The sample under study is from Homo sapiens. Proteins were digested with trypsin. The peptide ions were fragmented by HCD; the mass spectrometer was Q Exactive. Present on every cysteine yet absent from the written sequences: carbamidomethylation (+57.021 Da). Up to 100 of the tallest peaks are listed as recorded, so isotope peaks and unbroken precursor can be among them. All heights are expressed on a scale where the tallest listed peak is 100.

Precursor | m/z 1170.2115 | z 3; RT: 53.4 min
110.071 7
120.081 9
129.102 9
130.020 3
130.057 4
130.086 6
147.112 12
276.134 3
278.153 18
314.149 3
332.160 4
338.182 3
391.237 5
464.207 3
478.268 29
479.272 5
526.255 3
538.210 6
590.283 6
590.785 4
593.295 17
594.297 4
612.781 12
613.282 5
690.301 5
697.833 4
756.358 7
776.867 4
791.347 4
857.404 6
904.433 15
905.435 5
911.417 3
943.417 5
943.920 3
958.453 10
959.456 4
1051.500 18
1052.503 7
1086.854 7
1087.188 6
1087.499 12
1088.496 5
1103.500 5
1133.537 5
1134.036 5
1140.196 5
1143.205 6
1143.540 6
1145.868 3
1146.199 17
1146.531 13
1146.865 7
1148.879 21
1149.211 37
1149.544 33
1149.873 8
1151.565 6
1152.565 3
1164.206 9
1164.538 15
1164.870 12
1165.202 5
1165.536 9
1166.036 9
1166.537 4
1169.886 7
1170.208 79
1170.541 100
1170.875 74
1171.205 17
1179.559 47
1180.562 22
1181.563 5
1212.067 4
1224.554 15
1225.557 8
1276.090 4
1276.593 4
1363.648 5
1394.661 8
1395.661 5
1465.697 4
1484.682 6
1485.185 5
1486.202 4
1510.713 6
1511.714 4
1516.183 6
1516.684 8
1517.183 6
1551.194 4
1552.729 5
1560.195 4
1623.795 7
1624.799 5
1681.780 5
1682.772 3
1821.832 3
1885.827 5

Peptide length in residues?
30 residues in total.

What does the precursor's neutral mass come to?
Neutral mass: 3507.613 Da; formula: (m/z − 1.00728) × 3.

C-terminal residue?
K (lysine).

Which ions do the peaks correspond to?
147.112 y1 +K, 278.153 y2 +M, 391.237 y3 +I, 478.268 y4 +S, 593.295 y5 +N[+0.9840], 756.358 y6 +Y, 857.404 y7 +T, 958.453 y8 +T, 1087.499 y9 +E, 1224.554 y10 +H, 612.781 y10(2+), 1394.661 y12 +GI, 697.833 y12(2+), 1465.697 y13 +A, 1552.729 y14 +S, 776.867 y14(2+), 1681.780 y15 +E, 1885.827 y17 +GM[+15.9949], 943.417 y17(2+), 464.207 b3 +FRC, 690.301 b5 +PE, 791.347 b6 +T, 904.433 b7 +L, 1051.500 b8 +F, 526.255 b8(2+), 1179.559 b9 +Q, 590.283 b9(2+), 1363.648 b11 +PS, 1510.713 b12 +F, 1623.795 b13 +I, 1276.090 b22(2+), 1516.183 b26(2+), 129.102 y1-H2O, 130.086 y1-NH3, 1821.832 y17-CH4SO, 911.417 y17-CH4SO(2+), 1151.565 a9, 1148.879 precursor-CH4SO(3+), 1164.206 precursor-H2O(3+), 1170.208 precursor(3+), 276.134 int FQ, 314.149 int PSF-H2O, 332.160 int PSF, 110.071 imm H, 120.081 imm F, 479.272 y4 iso1, 590.785 b9(2+) iso1, 594.297 y5 iso1, 613.282 y10(2+) iso1, 905.435 b7 iso1, 943.920 y17(2+) iso1, 959.456 y8 iso1, 1052.503 b8 iso1, 1088.496 y9 iso1, 1149.211 precursor-CH4SO(3+) iso1, 1149.544 precursor-CH4SO(3+) iso2, 1149.873 precursor-CH4SO(3+) iso3, 1152.565 a9 iso1, 1164.538 precursor-H2O(3+) iso1, 1164.870 precursor-H2O(3+) iso2, 1165.202 precursor-H2O(3+) iso3, 1170.541 precursor(3+) iso1, 1170.875 precursor(3+) iso2, 1171.205 precursor(3+) iso3, 1180.562 b9 iso1, 1181.563 b9 iso2, 1225.557 y10 iso1, 1276.593 b22(2+) iso1, 1395.661 y12 iso1, 1511.714 b12 iso1, 1516.684 b26(2+) iso1, 1517.183 b26(2+) iso2, 1624.799 b13 iso1, 1682.772 y15 iso1

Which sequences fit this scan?
FRCPETLFQPSFIGM[+15.9949]ESAGIHETTYN[+0.9840]SIMK
Certainty: very strong

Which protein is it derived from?
Actin, alpha skeletal muscle (ACTA1, P68133), residues 257 to 286; it is shared, with other genes numbering 3.

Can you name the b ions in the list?
b3, b5, b6, b7, b8, b9, b11, b12, b13, b22 and b26.

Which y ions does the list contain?
y1, y2, y3, y4, y5, y6, y7, y8, y9, y10, y12, y13, y14, y15 and y17.

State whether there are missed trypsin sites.
Missed cleavage count: 1; located after R2.